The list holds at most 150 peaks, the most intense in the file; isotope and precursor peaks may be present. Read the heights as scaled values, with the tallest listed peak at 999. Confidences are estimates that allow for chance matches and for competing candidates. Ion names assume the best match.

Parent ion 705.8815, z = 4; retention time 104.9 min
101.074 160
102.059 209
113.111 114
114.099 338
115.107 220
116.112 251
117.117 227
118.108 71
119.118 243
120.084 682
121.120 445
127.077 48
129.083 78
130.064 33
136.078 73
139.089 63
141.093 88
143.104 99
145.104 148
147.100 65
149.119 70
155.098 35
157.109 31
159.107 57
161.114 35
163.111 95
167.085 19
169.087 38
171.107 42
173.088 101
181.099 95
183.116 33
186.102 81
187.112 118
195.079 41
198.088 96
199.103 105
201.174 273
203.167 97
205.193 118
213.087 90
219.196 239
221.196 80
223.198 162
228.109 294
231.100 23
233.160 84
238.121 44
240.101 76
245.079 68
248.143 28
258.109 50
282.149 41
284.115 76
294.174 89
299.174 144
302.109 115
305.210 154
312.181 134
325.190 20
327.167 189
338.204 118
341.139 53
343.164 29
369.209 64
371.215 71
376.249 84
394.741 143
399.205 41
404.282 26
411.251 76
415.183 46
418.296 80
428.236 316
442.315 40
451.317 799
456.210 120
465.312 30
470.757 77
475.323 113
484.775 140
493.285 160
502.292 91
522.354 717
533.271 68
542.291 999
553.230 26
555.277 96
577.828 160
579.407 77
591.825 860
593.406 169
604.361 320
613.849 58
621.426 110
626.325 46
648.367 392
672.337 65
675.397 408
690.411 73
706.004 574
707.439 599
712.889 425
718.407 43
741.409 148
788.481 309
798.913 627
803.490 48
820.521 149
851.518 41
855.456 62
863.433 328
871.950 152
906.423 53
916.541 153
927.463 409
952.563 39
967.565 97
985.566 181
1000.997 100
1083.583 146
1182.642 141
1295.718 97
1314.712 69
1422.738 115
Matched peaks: 113.111 is tag reporter, 115.107 is tag reporter, 116.112 is tag reporter, 117.117 is tag reporter, 118.108 is tag reporter, 119.118 is tag reporter, 121.120 is tag reporter, 245.079 is int. N[+0.9840]E, 258.109 is int. EQ, 299.174 is int. INA, 305.210 is intact tag, 343.164 is int. NID, 371.215 is b4++, 415.183 is int. LEGN[+0.9840], 418.296 is b1, 428.236 is b5++, 451.317 is y1, 475.323 is b2, 484.775 is b6++, 522.354 is y2, 542.291 is b7++, 591.825 is b8++, 604.361 is b3, 648.367 is b9++, 690.411 is y4-NH3, 712.889 is b10++, 798.913 is b12++, 803.490 is y5-NH3, 820.521 is y5, 855.456 is b5, 863.433 is b13++, 927.463 is b14++, 1000.997 is b15++, 1083.583 is b7, 1182.642 is b8, 1295.718 is b9
Leading candidate: [+304.2054]-LGEHNIDVLEGN[+0.9840]EQFINAAK[+304.2054]
Assignment confidence: 98%
PTMs: an iTRAQ 8-plex tag on the N-terminus, deamidation on N12 and an iTRAQ 8-plex tag on K20
Theoretical neutral mass: 2819.4915 Da
Matched intensity: 48%
From protein: Trypsin (P00761)
Order not shown by the fragments: G11-N12, I16-A18

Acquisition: The study's record names Lupinus albus and Lupinus mutabilis. Sample conditions: material: embryonic axes; time: 96 h in vitro culture; medium: Heller medium. Proteolytic enzyme: trypsin. Spectra were acquired on Q Exactive.